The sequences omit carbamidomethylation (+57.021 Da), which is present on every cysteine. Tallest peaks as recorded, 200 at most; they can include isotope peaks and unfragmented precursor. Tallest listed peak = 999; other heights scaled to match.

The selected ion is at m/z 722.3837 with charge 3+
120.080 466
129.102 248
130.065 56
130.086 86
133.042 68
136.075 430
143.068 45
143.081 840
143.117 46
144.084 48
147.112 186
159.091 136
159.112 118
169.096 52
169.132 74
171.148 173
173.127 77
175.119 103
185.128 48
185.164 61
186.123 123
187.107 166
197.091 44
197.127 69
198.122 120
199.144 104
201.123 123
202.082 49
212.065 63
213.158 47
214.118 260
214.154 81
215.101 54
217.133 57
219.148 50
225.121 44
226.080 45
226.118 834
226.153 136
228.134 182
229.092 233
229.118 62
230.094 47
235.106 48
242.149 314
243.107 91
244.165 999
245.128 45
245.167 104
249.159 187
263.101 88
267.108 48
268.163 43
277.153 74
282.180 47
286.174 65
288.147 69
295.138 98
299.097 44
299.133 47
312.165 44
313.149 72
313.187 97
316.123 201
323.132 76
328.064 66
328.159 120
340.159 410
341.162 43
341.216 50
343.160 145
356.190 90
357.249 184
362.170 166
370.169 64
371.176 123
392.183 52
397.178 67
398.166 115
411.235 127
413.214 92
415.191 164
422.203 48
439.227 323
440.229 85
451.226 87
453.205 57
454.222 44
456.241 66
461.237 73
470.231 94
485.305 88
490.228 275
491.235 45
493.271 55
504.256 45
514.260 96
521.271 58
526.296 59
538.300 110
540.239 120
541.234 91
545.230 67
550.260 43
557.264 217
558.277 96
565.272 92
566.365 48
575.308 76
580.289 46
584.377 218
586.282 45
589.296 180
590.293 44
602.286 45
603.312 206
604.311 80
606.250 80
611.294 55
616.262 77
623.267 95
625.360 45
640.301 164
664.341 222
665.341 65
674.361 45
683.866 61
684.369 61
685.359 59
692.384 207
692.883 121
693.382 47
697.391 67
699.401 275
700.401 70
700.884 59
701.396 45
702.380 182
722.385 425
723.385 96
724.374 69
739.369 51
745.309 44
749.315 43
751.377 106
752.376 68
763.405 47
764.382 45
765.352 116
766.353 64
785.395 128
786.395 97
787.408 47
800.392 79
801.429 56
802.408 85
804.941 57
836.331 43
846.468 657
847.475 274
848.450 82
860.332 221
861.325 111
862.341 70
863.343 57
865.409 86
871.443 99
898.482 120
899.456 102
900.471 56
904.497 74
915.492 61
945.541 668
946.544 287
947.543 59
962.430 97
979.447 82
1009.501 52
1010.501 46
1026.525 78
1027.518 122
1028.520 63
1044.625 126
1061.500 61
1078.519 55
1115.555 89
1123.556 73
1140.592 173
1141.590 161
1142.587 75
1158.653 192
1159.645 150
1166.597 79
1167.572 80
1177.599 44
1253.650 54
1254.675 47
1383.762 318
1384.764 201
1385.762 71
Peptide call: [Carbamyl]-VVNNSPQPQNVVFDVQIPK
ID confidence: highly likely, 85%
Molecular formula: C96H153N27O30 | Theoretical neutral mass: 2164.1277 Da | Intensity explained: 49% | Cleavages seen: 15 of 18 | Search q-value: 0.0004 | Source protein: Inter-alpha-trypsin inhibitor heavy chain H2 (ITIH2, P19823) | Position in protein: 94-112 | Organism: Homo sapiens | Measured neutral mass: 2164.129 Da | Order taken from the database: P6-Q7, P8-Q9, N10-V11
Identified fragments: 147.11 -> y1 | 244.17 -> y2 | 357.25 -> y3 | 485.31 -> y4 | 584.38 -> y5 | 699.40 -> y6 | 846.47 -> y7 | 945.54 -> y8 | 1158.65 -> y10 | 1383.76 -> y12 | 692.38 -> y12^2 | 804.94 -> y14^2 | 848.45 -> y15^2 | 143.08 -> b1 | 242.15 -> b2 | 356.19 -> b3 | 470.23 -> b4 | 557.26 -> b5 | 129.10 -> y1-H2O | 130.09 -> y1-NH3 | 226.15 -> y2-H2O | 683.87 -> y12-NH3^2 | 453.21 -> b4-NH3 | 540.24 -> b5-NH3 | 765.35 -> b7-NH3 | 214.15 -> a2 | 722.39 -> parent^3 | 295.14 -> internal SPQ-H2O | 299.13 -> internal NSP | 313.15 -> internal SPQ | 313.19 -> internal NVV | 316.12 -> internal NNS | 328.16 -> internal VNN | 340.16 -> internal PQN | 341.22 -> internal VQI | 343.16 -> internal DVQ | 362.17 -> internal VFD | 415.19 -> internal VNNS | 439.23 -> internal PQNV | 451.23 -> internal PQPQ | 456.24 -> internal DVQI | 461.24 -> internal VVFD | 490.23 -> internal FDVQ | 538.30 -> internal PQNVV | 565.27 -> internal PQPQN | 664.34 -> internal PQPQNV | 120.08 -> Imm-F | 144.08 -> b1 13C | 245.17 -> y2 13C | 341.16 -> internal PQN 13C | 440.23 -> internal PQNV 13C | 491.24 -> internal FDVQ 13C | 665.34 -> internal PQPQNV 13C | 684.37 -> y12-NH3^2 13C | 692.88 -> y12^2 13C | 693.38 -> y12^2 13C2 | 700.40 -> y6 13C | 766.35 -> b7-NH3 13C | 847.48 -> y7 13C | 946.54 -> y8 13C | 947.54 -> y8 13C2 | 1384.76 -> y12 13C | 1385.76 -> y12 13C2

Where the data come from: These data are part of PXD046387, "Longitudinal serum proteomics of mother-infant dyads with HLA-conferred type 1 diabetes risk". organism=Homo sapiens. The enzyme used for digestion was trypsin. The instrument was Q Exactive HF, and the fragmentation method was HCD.